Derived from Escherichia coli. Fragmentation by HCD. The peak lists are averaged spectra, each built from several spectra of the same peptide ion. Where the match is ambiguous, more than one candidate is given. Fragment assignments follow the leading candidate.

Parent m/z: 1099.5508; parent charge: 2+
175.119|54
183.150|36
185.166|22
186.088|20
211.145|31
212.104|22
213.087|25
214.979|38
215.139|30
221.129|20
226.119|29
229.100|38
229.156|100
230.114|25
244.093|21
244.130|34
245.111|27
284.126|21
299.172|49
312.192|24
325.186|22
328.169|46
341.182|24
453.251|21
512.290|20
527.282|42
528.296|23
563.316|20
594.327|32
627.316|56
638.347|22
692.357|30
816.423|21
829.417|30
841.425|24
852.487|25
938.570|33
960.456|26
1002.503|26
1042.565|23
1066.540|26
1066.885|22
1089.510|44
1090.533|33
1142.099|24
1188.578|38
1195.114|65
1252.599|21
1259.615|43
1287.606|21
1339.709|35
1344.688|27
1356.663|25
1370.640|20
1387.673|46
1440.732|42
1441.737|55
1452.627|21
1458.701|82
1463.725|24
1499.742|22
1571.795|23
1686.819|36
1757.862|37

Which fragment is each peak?
175.119 [y1 +R] | 563.316 [y5] | 692.357 [y6 +E] | 829.417 [y7 +H] | 960.456 [y8 +M] | 1089.510 [y9 +E] | 1188.578 [y10 +V] | 1259.615 [y11 +A] | 1387.673 [y12 +Q] | 1458.701 [y13 +A] | 1571.795 [y14 +I] | 1686.819 [y15 +D] | 1757.862 [y16 +A] | 229.100 [b2 +PM] | 328.169 [b3 +V] | 512.290 [b5 +LA] | 627.316 [b6 +D] | 1370.640 [y12-NH3] | 1090.533 [parent-H2O 2+] | 299.172 [QAV internal]

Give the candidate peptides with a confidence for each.
#1 PMVLADIAQAVEMHESTISR (0.99)

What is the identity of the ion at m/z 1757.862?
The peak at m/z 1757.862 is assigned to y16, which represents the last 16 residues (ADIAQAVEMHESTISR), charge 1+.

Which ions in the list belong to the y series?
y1, y5, y6, y7, y8, y9, y10, y11, y12, y13, y14, y15 and y16.

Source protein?
RNA polymerase sigma-54 factor (rpoN, P24255), residues 364 to 383.